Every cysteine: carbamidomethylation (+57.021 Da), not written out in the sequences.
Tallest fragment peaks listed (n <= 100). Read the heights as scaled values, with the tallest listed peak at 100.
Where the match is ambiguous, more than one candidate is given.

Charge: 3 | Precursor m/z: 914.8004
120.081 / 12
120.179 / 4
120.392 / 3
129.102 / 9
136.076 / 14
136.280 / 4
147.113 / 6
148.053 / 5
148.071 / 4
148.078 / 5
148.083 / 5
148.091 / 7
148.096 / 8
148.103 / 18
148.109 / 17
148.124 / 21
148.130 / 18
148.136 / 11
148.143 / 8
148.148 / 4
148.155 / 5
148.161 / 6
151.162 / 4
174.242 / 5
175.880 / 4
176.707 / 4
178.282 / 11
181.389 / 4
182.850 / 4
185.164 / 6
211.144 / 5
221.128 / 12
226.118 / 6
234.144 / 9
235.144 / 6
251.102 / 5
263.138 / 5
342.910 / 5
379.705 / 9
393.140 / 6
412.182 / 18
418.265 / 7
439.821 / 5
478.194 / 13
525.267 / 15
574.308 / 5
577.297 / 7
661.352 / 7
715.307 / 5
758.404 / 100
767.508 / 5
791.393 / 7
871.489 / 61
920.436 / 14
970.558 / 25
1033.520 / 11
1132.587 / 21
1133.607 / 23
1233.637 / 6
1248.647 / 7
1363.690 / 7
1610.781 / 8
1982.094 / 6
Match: DKYGLDVELVTFNDYVLPNEALSK (confidence 0.99)
Formula: C125H192N28O41; Error: -0.2 ppm; Matched intensity: 59%; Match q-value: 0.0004; From protein: D-methionine-binding lipoprotein MetQ (metQ, Q8X8V9); Position in protein: 55-78
Peak assignments:
immonium F	120.081
y1-H2O+	129.102
immonium Y	136.076
y1+	147.113
internal LP	211.144
b2-H2O+	226.118
y2+	234.144
internal YV-CO	235.144
internal YV	263.138
y7++	379.705
internal NDY	393.140
internal PNEA	412.182
y4+	418.265
internal TFND	478.194
internal PNEAL	525.267
b5+	577.297
y6+	661.352
y7+	758.404
b7+	791.393
y8+	871.489
b8+	920.436
y9+	970.558
b9+	1033.520
b10+	1132.587
b11+	1233.637
y11+	1248.647

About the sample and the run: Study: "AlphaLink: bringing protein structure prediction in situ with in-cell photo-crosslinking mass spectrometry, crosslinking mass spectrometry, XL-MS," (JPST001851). Sample: Escherichia coli. Photo-leucine labelled E. coli UV-crosslinked in cells; membrane enrichment, SDS-PAGE in-gel trypsin digestion, SCX then SEC fractionation; C18 nanoLC on Orbitrap Fusion Lumos, DDA, decision-tree HCD, Orbitrap MS2. Sample details: run type: fraction series; strain: K12; material: cells; treatment: photo-leucine labelling and in-cell UV crosslinking; dose: 0.75 mM photo-leucine; time: 22 h growth; medium: M9 minimal medium with 0.2% glucose; extract: membrane fraction, crosslinked peptides enriched by SCX and SEC; fraction: SCX20_SEC10. Proteins were proteolysed with trypsin. Mass spectrometer: Orbitrap Fusion Lumos.